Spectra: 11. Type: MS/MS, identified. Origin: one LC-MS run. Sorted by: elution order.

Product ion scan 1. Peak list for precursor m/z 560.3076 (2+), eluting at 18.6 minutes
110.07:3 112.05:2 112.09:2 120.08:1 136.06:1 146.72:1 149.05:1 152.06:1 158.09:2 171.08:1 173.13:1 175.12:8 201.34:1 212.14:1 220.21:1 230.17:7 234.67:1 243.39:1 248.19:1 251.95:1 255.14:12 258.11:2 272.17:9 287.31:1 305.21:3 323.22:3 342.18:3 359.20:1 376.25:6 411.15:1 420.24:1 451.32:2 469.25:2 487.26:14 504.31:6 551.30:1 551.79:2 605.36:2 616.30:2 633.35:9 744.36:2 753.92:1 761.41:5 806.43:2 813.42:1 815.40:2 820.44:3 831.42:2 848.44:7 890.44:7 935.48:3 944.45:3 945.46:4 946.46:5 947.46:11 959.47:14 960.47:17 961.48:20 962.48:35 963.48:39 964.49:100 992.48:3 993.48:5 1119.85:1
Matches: {"[TMTpro]-AQEQSPR": "99%"}
Matched peaks:
175.12 y1
272.17 y2
359.20 y3
487.26 y4
616.30 y5
744.36 y6
376.25 b1
504.31 b2
633.35 b3
761.41 b4
848.44 b5
158.09 y1-NH3
255.14 y2-NH3
342.18 y3-NH3
469.25 y4-H2O
831.42 b5-NH3
605.36 a3
820.44 a5
551.30 parent-H2O²⁺
551.79 parent-NH3²⁺
112.09 immonium R-NH3
305.21 cleaved tag

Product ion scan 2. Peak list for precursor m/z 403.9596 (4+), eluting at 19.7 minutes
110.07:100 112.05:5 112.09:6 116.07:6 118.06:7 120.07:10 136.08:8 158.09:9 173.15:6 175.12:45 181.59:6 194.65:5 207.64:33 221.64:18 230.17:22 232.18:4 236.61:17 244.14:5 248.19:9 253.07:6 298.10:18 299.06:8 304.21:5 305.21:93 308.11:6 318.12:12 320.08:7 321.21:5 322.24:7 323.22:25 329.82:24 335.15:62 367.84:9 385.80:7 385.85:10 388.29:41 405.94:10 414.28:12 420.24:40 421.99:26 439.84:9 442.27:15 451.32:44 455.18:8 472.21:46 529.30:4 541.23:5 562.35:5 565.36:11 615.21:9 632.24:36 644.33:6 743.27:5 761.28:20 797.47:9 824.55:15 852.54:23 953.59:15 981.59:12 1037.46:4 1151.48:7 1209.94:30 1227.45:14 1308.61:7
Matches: {"[TMTpro]-DK[TMTpro]EC[Carbamidomethyl]HC[Carbamidomethyl]R": "99%"}
Matched peaks:
175.12 y1
335.15 y2
472.21 y3
236.61 y3²⁺
632.24 y4
761.28 y5
420.24 b1
852.54 b2
981.59 b3
158.09 y1-NH3
318.12 y2-NH3
455.18 y3-NH3
615.21 y4-NH3
308.11 y4-NH3²⁺
743.27 y5-H2O
824.55 a2
953.59 a3
298.10 internal C[Carbamidomethyl]H
562.35 internal K[TMTpro]E
110.07 immonium H
112.09 immonium R-NH3
305.21 cleaved tag

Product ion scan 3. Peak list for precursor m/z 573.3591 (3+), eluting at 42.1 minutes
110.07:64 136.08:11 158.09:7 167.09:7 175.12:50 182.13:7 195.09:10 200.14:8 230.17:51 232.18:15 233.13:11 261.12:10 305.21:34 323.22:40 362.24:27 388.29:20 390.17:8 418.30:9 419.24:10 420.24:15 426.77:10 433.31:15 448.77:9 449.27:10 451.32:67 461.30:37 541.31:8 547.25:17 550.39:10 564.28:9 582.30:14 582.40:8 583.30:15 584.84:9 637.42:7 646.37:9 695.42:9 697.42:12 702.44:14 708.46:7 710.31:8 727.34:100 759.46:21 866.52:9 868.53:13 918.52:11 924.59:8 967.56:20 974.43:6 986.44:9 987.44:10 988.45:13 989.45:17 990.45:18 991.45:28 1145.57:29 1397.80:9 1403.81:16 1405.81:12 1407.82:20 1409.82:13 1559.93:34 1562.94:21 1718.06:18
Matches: {"[TMTpro]-K[TMTpro]DASASVK[TMTpro]": "90%"}
Matched peaks:
451.32 y1
550.39 y2
637.42 y3
708.46 y4
866.52 y6
426.77 b2²⁺
584.84 b6²⁺
433.31 y1-H2O
1718.06 parent
305.21 cleaved tag

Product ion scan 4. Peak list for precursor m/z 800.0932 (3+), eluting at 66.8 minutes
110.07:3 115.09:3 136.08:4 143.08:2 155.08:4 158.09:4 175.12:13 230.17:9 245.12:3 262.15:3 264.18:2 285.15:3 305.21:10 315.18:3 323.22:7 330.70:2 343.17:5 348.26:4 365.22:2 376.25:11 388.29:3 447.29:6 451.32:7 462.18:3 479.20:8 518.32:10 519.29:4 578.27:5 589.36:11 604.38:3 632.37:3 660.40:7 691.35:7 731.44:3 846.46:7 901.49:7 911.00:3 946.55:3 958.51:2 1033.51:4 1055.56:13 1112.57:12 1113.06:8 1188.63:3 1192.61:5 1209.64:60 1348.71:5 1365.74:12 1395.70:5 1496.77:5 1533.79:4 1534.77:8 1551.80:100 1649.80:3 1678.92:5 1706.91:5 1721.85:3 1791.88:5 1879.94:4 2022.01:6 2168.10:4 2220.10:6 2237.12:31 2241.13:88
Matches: {"[TMTpro]-AAAAAADGERPGPGPLLVGC[Carbamidomethyl]SR as its M+1 isotope": "90%"}
Matched peaks:
175.12 y1
262.15 y2
479.20 y4
578.27 y5
691.35 y6
901.49 y8
958.51 y9
1055.56 y10
1209.64 y12
1365.74 y13
1551.80 y15
1879.94 y19
2022.01 y21
376.25 b1
447.29 b2
518.32 b3
589.36 b4
660.40 b5
731.44 b6
846.46 b7
1188.63 b10
1496.77 b14
1706.91 b16
158.09 y1-NH3
245.12 y2-NH3
462.18 y4-NH3
1192.61 y12-NH3
1348.71 y13-NH3
1533.79 y15-H2O
1534.77 y15-NH3
1649.80 y16-NH3
1791.88 y18-NH3
348.26 a1
1678.92 a16
115.09 internal AA-CO
143.08 internal AA
155.08 internal PG
285.15 internal AAAA
343.17 internal GER
365.22 internal PGPL
519.29 internal PGPGPL
305.21 cleaved tag

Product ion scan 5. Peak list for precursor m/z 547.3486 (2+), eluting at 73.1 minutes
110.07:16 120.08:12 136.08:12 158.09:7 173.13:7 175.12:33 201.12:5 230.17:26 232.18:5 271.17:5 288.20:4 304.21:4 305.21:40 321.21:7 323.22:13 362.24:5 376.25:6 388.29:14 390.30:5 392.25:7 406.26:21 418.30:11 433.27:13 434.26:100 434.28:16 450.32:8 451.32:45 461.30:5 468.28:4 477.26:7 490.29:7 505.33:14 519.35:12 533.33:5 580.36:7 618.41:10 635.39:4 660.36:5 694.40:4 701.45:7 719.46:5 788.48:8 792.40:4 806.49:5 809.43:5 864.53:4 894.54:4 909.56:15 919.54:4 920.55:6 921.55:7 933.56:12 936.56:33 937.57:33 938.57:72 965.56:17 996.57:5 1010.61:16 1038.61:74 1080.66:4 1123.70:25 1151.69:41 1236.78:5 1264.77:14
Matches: {"[TMTpro]-SLITSIR": "85%"}
Matched peaks:
175.12 y1
288.20 y2
392.25 b1
505.33 b2
618.41 b3
719.46 b4
806.49 b5
158.09 y1-NH3
271.17 y2-NH3
701.45 b4-H2O
788.48 b5-H2O
305.21 cleaved tag

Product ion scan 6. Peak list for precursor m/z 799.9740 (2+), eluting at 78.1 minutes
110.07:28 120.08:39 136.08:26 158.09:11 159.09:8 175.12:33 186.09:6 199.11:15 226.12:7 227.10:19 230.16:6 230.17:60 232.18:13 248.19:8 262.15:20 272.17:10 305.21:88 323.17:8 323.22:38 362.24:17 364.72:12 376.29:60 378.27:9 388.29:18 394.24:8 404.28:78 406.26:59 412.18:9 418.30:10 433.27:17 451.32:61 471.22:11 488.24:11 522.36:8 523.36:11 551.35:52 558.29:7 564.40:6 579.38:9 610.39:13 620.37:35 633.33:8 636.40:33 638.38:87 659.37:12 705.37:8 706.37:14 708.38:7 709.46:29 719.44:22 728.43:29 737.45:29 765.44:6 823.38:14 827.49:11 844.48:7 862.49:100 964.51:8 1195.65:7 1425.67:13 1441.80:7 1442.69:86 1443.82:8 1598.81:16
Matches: {"[TMTpro]-VFSVPEGQK[TMTpro]": "99%"}
Matched peaks:
451.32 y1
579.38 y2
636.40 y3
765.44 y4
862.49 y5
1195.65 y8
404.28 b1
551.35 b2
638.38 b3
737.45 b4
844.48 y5-H2O
620.37 b3-H2O
719.44 b4-H2O
376.29 a1
523.36 a2
610.39 a3
709.46 a4
158.09 internal GQ-CO
186.09 internal GQ
199.11 internal PE-CO
227.10 internal PE
412.18 internal PEGQ
120.08 immonium F
305.21 cleaved tag

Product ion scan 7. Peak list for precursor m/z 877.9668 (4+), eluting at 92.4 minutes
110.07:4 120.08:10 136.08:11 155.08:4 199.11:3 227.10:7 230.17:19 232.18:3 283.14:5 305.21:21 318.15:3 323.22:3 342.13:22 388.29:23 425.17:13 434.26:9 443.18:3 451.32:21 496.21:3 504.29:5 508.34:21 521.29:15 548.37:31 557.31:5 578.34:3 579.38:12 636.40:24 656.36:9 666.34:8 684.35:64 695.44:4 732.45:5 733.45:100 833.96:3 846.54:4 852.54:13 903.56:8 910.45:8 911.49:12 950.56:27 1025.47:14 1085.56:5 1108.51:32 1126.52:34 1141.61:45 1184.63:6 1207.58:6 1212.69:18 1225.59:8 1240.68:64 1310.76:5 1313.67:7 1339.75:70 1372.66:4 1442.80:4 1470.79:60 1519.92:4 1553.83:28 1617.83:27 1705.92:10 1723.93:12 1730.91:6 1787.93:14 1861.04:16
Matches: {"[TMTpro]-ESYPEDTVFYIPEDHK[TMTpro]PGTFPK[TMTpro]": "99%"}
Matched peaks:
451.32 y1
548.37 y2
695.44 y3
950.56 y6
1519.92 y8
1861.04 y11
434.26 b1
521.29 b2
684.35 b3
910.45 b5
1025.47 b6
1126.52 b7
1225.59 b8
1372.66 b9
666.34 b3-H2O
1108.51 b7-H2O
1207.58 b8-H2O
656.36 a3
342.13 internal PED
443.18 internal PEDT
911.49 internal PEDHK[TMTpro]
110.07 immonium H
120.08 immonium F
136.08 immonium Y
305.21 cleaved tag
Likely also present: [TMTpro]-K[TMTpro]DC[Carbamidomethyl]EVVMM[Oxidation]IGLPGAGK[TMTpro], 3+, precursor 878.49. Ions: y2 508.34, y3 579.38, y4 636.40, y5 733.45, y6 846.54, b2 852.54, y7 903.56, b4 1141.61, b5 1240.68, b6 1339.75, b7 1470.79, b8 1617.83, b9 1730.91, b10 1787.93

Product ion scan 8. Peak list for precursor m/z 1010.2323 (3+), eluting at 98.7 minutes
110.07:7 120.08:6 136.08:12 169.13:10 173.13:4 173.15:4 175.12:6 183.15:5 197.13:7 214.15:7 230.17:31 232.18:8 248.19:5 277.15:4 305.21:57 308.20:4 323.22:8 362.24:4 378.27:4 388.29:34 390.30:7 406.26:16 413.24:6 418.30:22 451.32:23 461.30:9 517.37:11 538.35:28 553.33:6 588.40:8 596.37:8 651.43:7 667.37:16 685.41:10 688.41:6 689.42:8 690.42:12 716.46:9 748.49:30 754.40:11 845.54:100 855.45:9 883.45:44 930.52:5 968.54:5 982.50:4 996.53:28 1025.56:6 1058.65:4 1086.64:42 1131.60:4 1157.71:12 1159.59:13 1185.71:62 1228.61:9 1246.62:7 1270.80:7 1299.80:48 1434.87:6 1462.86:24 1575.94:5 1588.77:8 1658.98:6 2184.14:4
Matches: {"[TMTpro]-TFNSELYSLNDYK[TMTpro]PPISK[TMTpro]": "99%"}
Matched peaks:
451.32 y1
538.35 y2
651.43 y3
748.49 y4
845.54 y5
406.26 b1
553.33 b2
667.37 b3
754.40 b4
883.45 b5
996.53 b6
1159.59 b7
1246.62 b8
1588.77 b11
2184.14 b13
1228.61 b8-H2O
378.27 a1
855.45 a5
968.54 a6
1131.60 a7
308.20 internal PPI
120.08 immonium F
136.08 immonium Y
305.21 cleaved tag

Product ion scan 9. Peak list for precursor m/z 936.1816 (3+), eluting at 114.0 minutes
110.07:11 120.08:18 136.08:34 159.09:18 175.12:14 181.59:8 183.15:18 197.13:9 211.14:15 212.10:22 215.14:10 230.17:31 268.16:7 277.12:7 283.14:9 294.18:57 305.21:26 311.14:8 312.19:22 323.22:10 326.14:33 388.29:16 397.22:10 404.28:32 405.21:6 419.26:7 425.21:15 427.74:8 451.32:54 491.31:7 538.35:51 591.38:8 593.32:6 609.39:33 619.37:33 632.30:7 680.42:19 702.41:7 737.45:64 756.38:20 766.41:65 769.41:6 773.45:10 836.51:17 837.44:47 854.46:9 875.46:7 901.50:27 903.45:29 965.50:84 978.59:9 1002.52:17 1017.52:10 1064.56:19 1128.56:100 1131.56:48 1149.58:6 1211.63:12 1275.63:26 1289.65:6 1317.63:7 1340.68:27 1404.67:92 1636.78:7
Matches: {"[TMTpro]-VSQM[Oxidation]AQYFEPLTLAAVGAASK[TMTpro]": "99%"}
Matched peaks:
451.32 y1
538.35 y2
609.39 y3
680.42 y4
737.45 y5
836.51 y6
978.59 y8
404.28 b1
491.31 b2
619.37 b3
766.41 b4
837.44 b5
965.50 b6
1128.56 b7
1275.63 b8
1404.67 b9
702.41 b4-CH4SO
773.45 b5-CH4SO
901.50 b6-CH4SO
1064.56 b7-CH4SO
1211.63 b8-CH4SO
1340.68 b9-CH4SO
591.38 a3
183.15 internal PL-CO
197.13 internal LT-H2O
211.14 internal PL
215.14 internal LT
277.12 internal FE
283.14 internal YF-CO
294.18 internal PLT-H2O
311.14 internal YF
312.19 internal PLT
120.08 immonium F
136.08 immonium Y
305.21 cleaved tag

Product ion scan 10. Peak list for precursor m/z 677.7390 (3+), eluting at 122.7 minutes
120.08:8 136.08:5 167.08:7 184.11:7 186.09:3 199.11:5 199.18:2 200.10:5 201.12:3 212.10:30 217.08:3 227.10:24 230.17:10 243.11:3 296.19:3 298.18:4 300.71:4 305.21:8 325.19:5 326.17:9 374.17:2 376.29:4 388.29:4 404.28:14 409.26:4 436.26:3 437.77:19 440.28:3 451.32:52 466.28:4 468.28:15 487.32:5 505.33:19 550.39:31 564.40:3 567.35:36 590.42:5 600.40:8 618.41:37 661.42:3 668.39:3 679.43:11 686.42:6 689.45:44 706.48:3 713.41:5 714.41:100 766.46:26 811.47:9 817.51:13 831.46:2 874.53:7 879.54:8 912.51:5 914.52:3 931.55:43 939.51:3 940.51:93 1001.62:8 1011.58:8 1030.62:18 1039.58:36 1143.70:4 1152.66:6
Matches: {"[TMTpro]-YVFPEVLLSEVK[TMTpro]": "99%"}
Matched peaks:
451.32 y1
550.39 y2
679.43 y3
766.46 y4
879.54 y5
468.28 b1
567.35 b2
714.41 b3
811.47 b4
940.51 b5
1039.58 b6
1152.66 b7
661.42 y3-H2O
686.42 a3
912.51 a5
1011.58 a6
199.11 internal PE-CO
201.12 internal LS
217.08 internal SE
227.10 internal PE
326.17 internal PEV
374.17 internal FPE
120.08 immonium F
136.08 immonium Y
305.21 cleaved tag

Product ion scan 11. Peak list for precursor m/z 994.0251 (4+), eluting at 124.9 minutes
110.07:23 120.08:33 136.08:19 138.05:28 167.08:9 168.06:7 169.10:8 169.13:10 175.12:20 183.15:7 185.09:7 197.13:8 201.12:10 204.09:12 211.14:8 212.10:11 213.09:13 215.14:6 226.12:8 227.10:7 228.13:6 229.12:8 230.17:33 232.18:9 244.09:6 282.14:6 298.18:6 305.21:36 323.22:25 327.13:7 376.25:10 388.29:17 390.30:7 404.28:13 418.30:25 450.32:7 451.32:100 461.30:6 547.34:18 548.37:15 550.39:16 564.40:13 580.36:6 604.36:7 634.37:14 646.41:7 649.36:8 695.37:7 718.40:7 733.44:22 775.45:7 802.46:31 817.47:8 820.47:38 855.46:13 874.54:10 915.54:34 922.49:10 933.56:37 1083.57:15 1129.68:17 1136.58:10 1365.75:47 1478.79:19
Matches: {"[TMTpro]-LESVSLPVPSLFADNNMEVFNPPSSSATSTVK[TMTpro]": "90%"}
Matched peaks:
451.32 y1
550.39 y2
1365.75 y11
418.30 b1
547.34 b2
634.37 b3
733.44 b4
820.47 b5
933.56 b6
1129.68 b8
802.46 b5-H2O
915.54 b6-H2O
390.30 a1
167.08 internal PS-H2O
169.13 internal PV-CO
183.15 internal LP-CO
185.09 internal PS
197.13 internal PV
201.12 internal SL
211.14 internal LP
212.10 internal NP
229.12 internal EV
282.14 internal PPS
298.18 internal SLP
120.08 immonium F
305.21 cleaved tag

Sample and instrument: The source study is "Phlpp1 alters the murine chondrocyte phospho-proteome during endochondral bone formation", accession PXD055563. Species of origin: Mus musculus. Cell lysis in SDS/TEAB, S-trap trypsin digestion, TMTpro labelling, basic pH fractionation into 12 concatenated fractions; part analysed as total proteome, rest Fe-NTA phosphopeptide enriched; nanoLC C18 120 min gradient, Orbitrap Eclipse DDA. Conditions of this sample: material: chondrocytes; extract: total protein (unenriched); fraction: 01. enzyme=trypsin.